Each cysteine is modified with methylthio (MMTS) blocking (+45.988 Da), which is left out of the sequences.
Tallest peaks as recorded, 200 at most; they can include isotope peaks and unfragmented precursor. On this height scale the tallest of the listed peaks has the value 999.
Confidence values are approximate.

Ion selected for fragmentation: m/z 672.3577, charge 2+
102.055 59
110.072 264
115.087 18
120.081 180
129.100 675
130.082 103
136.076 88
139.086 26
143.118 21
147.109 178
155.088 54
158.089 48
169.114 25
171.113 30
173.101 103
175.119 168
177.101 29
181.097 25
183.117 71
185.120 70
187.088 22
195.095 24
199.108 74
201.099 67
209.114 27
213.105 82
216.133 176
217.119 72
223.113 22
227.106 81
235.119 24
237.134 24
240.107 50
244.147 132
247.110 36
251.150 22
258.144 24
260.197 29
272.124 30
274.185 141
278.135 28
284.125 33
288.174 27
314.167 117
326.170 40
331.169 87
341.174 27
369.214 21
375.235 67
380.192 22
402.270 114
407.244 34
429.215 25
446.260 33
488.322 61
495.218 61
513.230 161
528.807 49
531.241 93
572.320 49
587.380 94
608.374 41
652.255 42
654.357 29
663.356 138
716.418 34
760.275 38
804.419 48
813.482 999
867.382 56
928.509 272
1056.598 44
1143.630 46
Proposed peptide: EASKDPEVISIR (confidence 90%)
Modifications: none
Calculated monoisotopic mass: 1342.7092 Da
Precursor error: -6.2 ppm
Matched intensity: 37%
Bond coverage: 8 of 11
Protein: Polyphosphate kinase (ppk, A8FN39)
Assigned peaks: 102.055 = a_1; 175.119 = y_1; 326.170 = internal-PEV; 375.235 = y_3; 407.244 = y_7(2+); 488.322 = y_4; 513.230 = b_5-H2O; 528.807 = y_9(2+); 531.241 = b_5; 572.320 = y_10(2+); 587.380 = y_5; 663.356 = precursor-H2O(2+); 813.482 = y_7; 928.509 = y_8; 1056.598 = y_9; 1143.630 = y_10

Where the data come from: Material from Campylobacter jejuni subsp. jejuni 81116 was analysed. Sample conditions: strain: 81116; genome: CP000814; material: cells; extract: periplasmic proteins (osmotic shock, TCA precipitation); medium: BHI with 5% fetal bovine serum; time: 16-18 h; setting: microaerobic, 37 °C. The peptides come from proteins digested with trypsin. Acquired on Q Exactive.